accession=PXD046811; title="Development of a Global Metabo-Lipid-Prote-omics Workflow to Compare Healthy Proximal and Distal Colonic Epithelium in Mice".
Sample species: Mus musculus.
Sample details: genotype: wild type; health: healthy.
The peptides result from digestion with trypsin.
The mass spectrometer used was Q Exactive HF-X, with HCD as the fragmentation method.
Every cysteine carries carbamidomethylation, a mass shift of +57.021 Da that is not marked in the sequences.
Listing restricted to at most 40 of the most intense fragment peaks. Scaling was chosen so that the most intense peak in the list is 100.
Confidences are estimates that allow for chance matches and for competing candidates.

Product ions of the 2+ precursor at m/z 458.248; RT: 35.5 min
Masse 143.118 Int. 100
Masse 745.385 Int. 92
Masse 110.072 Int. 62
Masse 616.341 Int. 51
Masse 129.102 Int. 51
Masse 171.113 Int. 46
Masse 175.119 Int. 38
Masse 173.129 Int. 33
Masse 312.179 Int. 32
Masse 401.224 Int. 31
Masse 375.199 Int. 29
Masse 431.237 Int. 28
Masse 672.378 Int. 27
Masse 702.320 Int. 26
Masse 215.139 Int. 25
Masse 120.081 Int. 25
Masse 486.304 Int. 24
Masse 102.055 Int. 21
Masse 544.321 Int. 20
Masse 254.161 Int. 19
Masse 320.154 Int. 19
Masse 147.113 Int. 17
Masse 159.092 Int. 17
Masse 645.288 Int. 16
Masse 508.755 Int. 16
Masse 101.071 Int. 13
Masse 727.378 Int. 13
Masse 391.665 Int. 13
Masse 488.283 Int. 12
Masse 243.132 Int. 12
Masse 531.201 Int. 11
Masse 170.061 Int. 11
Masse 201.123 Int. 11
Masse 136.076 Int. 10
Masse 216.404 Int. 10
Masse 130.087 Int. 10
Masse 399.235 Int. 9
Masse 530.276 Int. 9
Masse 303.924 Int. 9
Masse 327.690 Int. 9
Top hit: AVEGAIAER (0.99)
PTMs: none
Molecular formula: C38H66N12O14
Matched intensity: 39%
From protein: Zinc finger protein ZPR1 (Zpr1, Q62384)
Position in protein: 166-174
Order taken from the database: A1-V2, G4-A5, A7-E8
Fragment assignments: imm. E = 102.055 | a2 = 143.118 | b2 = 171.113 | y1 = 175.119 | y3 = 375.199 | y4 = 488.283 | y6 = 616.341 | y7-H2O = 727.378 | y7 = 745.385